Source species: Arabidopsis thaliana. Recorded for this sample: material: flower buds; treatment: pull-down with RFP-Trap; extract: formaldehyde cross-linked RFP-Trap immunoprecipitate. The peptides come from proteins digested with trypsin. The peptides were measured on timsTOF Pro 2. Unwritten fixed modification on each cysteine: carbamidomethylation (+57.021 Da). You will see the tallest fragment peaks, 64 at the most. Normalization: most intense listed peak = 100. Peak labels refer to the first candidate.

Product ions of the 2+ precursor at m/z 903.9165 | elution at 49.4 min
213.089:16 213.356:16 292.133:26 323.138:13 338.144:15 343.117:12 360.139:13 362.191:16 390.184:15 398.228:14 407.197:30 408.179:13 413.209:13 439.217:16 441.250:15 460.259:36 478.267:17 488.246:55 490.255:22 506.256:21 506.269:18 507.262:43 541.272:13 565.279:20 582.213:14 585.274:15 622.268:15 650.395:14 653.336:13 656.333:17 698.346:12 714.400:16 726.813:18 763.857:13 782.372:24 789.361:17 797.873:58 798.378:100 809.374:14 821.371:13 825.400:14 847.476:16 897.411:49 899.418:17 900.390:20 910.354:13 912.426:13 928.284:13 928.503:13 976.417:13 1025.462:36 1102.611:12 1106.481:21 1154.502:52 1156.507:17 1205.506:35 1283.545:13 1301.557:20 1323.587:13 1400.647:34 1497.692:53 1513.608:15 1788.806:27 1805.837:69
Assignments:
439.217,y3 +YEK
897.411,y7
1025.462,y8 +Q
1154.502,y9 +E
1301.557,y10 +F
1400.647,y11 +V
1497.692,y12 +P
797.873,y13(2+) +P
213.089,b2 +[+26.0157]-EG
407.197,b4 +PP
506.256,b5 +V
653.336,b6 +F
782.372,b7 +E
1283.545,y10-18
789.361,y13-17(2+)
292.133,b3-18
488.246,b5-18
478.267,a5
441.250,internal-PPVF
698.346,internal-PPVFEQ
798.378,y13(2+) isotope
Peptide matches:
#1 [+26.0157]-EGPPVFEQPEMTYEK - fairly confident, 85%
Monoisotopic mass: 1805.8182 Da
Intensity explained: 46%
Observed mass: 1805.818 Da
Order not fixed by the main ion series: E1-G2, P9-T12, Y13-K15